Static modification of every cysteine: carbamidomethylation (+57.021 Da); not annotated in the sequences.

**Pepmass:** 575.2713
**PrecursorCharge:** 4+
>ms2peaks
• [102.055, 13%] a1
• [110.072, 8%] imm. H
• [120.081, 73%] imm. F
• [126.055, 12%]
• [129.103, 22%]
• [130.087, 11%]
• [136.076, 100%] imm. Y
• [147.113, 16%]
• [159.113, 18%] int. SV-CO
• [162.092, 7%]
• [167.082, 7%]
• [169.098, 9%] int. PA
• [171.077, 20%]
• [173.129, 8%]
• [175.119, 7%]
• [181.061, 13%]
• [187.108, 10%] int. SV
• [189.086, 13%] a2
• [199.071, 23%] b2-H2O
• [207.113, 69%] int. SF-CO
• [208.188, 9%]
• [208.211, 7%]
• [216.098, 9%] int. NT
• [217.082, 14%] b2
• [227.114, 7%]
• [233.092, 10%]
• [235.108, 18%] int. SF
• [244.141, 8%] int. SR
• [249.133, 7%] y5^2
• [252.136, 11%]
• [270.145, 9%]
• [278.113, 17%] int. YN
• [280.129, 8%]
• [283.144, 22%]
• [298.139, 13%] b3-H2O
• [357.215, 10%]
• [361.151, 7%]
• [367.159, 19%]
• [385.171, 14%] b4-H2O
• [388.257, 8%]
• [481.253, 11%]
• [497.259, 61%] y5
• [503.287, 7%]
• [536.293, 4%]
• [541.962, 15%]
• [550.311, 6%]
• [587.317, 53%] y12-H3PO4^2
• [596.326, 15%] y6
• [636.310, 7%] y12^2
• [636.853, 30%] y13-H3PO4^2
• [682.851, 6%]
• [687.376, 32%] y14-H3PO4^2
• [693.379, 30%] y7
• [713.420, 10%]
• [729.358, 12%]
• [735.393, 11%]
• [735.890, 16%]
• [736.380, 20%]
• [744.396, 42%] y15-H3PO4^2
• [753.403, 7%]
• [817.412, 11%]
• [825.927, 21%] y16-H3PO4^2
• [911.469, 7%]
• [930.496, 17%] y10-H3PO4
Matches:
1) ESVSFYNTVSRPAS[+79.9663]PVGGHRA	95%
Monoisotopic mass: 2297.0590 Da; Precursor mass error: -1.3 ppm; Neutral mass: 2297.056 Da; Residues the ladder does not order: E1-S2, V3-V9, S10-S14, G17-A21

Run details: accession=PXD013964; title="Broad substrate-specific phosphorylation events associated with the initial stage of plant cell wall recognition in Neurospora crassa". The sample derives from Neurospora crassa. MS instrument: Q Exactive.